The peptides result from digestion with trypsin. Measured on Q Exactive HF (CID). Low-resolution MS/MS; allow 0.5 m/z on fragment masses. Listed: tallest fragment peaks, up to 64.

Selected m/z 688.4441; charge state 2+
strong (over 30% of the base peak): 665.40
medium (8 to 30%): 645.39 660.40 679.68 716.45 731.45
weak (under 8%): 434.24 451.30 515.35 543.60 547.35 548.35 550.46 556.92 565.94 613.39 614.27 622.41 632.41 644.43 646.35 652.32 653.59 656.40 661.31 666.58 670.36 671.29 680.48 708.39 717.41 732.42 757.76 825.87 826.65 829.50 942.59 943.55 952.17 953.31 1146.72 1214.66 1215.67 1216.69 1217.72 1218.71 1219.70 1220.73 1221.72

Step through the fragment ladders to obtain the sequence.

Precursor m/z 688.4441 at 2+ works out to 1374.874 Da neutral mass.

y series, C-terminal residue first, counted from water plus a proton (19.018):
y1 451.30: +432.28 = K(+304.21)
y2 548.35: +97.05 = P
y3 645.39: +97.04 = P
y4 716.45: +71.06 = A
y5 829.50: +113.05 = L/I
y6 942.59: +113.09 = L/I
Taking the last y ion from MH+ leaves 433.29 = E with the terminal +304.21

b series read N-terminus first; origin at a proton (1.007):
b2 547.35: +546.34 = maybe E + L/I, or N + Q, after taking off the terminal +304.21; order not shown
b3 660.40: +113.05 = L/I
b4 731.45: +71.05 = A
Whole peptide (MH+, less water) minus the last b ion: 626.42 = an unassigned stretch

(+304.21)-ELIAPPK(+304.21), calculated mass 1374.873 Da, is the peptide that was matched. The mass differences alone cannot distinguish L from I.

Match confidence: 99%
Peaks accounted for: y1 at 451.30, y2 at 548.35, y3 at 645.39, y4 at 716.45, y5 at 829.50, y6 at 942.59, b2 at 547.35, b3 at 660.40, b4 at 731.45, p-H2O^2 at 679.68, y3+i at 646.35, b3+i at 661.31, y4+i at 717.41, b4+i at 732.42, y6+i at 943.55